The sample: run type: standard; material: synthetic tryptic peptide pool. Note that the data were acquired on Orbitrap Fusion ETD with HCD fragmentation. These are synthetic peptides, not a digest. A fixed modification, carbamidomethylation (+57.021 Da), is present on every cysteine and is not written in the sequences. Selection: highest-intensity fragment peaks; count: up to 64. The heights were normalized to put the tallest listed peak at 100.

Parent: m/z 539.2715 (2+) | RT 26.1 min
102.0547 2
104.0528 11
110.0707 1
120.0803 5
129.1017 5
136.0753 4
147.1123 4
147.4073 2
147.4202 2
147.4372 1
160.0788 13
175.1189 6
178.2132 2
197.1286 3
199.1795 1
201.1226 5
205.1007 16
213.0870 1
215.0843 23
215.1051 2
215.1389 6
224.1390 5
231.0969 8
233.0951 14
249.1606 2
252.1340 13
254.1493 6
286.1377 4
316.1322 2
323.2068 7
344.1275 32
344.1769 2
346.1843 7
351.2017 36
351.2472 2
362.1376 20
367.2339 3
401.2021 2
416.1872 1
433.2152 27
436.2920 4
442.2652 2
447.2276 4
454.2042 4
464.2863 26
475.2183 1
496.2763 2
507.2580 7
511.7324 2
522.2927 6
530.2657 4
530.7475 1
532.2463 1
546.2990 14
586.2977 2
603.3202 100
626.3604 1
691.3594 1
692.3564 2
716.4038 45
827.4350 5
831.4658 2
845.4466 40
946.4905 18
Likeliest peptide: MTEIGLSGNR (99%)
Modifications: none; Calculated monoisotopic mass: 1076.5284 Da; Intensity explained: 68%; Backbone bonds with an ion: 8 of 9; Measured neutral mass: 1076.528 Da
Assignments: [(603.3202, "y_6"), (716.4038, "y_7"), (845.4466, "y_8"), (344.1275, "b_3-H2O"), (433.2152, "y_4"), (215.0843, "b_2-H2O"), (362.1376, "b_3"), (946.4905, "y_9"), (205.1007, "a_2"), (546.2990, "y_5"), (233.0951, "b_2"), (104.0528, "Imm-M"), (231.0969, "internal TE"), (346.1843, "y_3"), (175.1189, "y_1"), (201.1226, "internal LS"), (827.4350, "y_8-H2O"), (530.2657, "parent-H2O++"), (447.2276, "a_4"), (344.1769, "internal TEI"), (102.0547, "Imm-E"), (401.2021, "internal TEIG"), (586.2977, "y_6-NH3"), (213.0870, "internal TE-H2O"), (416.1872, "y_4-NH3"), (532.2463, "b_5"), (475.2183, "b_4")]